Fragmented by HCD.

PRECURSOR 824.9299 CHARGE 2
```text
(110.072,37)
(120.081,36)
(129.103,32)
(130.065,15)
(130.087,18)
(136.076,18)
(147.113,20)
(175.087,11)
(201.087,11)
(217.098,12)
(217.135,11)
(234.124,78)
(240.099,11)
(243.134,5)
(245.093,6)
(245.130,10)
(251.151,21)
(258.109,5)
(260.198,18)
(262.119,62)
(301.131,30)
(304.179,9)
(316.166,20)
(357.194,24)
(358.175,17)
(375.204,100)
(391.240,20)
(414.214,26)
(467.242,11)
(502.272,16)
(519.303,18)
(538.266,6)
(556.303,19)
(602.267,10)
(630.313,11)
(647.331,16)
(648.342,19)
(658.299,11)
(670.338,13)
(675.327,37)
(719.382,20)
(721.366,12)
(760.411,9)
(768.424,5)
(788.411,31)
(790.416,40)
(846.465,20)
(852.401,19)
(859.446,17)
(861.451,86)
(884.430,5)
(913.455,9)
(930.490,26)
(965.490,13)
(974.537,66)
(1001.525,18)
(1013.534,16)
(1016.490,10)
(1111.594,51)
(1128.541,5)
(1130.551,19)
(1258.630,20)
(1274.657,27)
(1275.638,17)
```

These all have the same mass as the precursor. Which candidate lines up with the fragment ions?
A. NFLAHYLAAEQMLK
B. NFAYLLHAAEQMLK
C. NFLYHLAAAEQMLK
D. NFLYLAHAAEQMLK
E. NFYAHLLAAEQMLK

Final answer: C, NFLYHLAAAEQMLK. b and y ion matches: 15 for A, 13 for B, 22 for C, 18 for D and 13 for E.

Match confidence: 0.99
Ions assigned:
| m/z | ion |
|---|---|
| 110.072 | imm(H) |
| 120.081 | imm(F) |
| 129.103 | y1-H2O |
| 130.087 | y1-NH3 |
| 136.076 | imm(Y) |
| 147.113 | y1 |
| 201.087 | int(AE) |
| 234.124 | a2 |
| 240.099 | int(EQ-H2O) |
| 245.093 | b2-NH3 |
| 251.151 | int(HL) |
| 258.109 | int(EQ) |
| 260.198 | y2 |
| 262.119 | b2 |
| 301.131 | int(YH) |
| 357.194 | b3-H2O |
| 358.175 | b3-NH3 |
| 375.204 | b3 |
| 391.240 | y3 |
| 414.214 | int(LYH) |
| 502.272 | y4-NH3 |
| 519.303 | y4 |
| 538.266 | b4 |
| 556.303 | y10++ |
| 647.331 | a5 |
| 648.342 | y5 |
| 658.299 | b5-NH3 |
| 675.327 | b5 |
| 719.382 | y6 |
| 788.411 | b6 |
| 790.416 | y7 |
| 859.446 | b7 |
| 861.451 | y8 |
| 913.455 | b8-NH3 |
| 930.490 | b8 |
| 974.537 | y9 |
| 1001.525 | b9 |
| 1111.594 | y10 |
| 1130.551 | b10 |
| 1258.630 | b11 |
| 1274.657 | y11 |